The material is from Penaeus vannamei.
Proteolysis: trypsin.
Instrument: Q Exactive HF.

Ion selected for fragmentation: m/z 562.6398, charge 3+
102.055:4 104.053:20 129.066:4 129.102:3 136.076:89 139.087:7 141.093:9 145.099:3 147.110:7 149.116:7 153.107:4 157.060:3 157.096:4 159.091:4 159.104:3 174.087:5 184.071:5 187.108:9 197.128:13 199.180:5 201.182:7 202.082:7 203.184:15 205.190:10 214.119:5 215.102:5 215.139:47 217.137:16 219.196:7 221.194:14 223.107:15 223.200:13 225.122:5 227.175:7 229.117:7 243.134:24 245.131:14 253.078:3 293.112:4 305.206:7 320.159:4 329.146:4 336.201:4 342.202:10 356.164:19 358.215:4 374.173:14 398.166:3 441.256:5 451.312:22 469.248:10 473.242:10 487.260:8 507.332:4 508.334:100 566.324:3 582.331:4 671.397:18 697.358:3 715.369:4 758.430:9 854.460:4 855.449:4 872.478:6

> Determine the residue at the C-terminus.
Lysine, written K.

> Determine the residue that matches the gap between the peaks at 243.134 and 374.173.
A gap of 131.039 fits methionine (M), residue mass 131.040.

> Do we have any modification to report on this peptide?
Reportable modification: yes; an iTRAQ 8-plex tag on K12.

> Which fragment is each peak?
a1	102.055
imm(M)	104.053
imm(Y)	136.076
int. NS-CO	174.087
int. NS-H2O	184.071
int. DV-CO	187.108
int. LL-CO	199.180
int. NS	202.082
int. VN	214.119
int. DV	215.102
a2	215.139
int. IM-CO	217.137
b2-H2O	225.122
int. LL	227.175
int. LD	229.117
b2	243.134
int. IM	245.131
int. DVN	329.146
y3 2+	336.201
int. LLD	342.202
b3-H2O	356.164
int. IML	358.215
b3	374.173
y1	451.312
b4-H2O	469.248
int. MLLD	473.242
b4	487.260
y2	508.334
b5-H2O	582.331
y3	671.397
b6-H2O	697.358
b6	715.369
y4	758.430
y5-H2O	854.460
y5-NH3	855.449
y5	872.478

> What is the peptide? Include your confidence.
EIMLLDVNSYGK(itraq8)
Estimated confidence: 0.99
Also possible: n/a

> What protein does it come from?
Gamma-interferon-inducible lysosomal thiol reductase (C7M84_018780, A0A423SGN1), residues 56 to 67.

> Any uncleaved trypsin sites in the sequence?
Zero.

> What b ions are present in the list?
b2, b3, b4 and b6.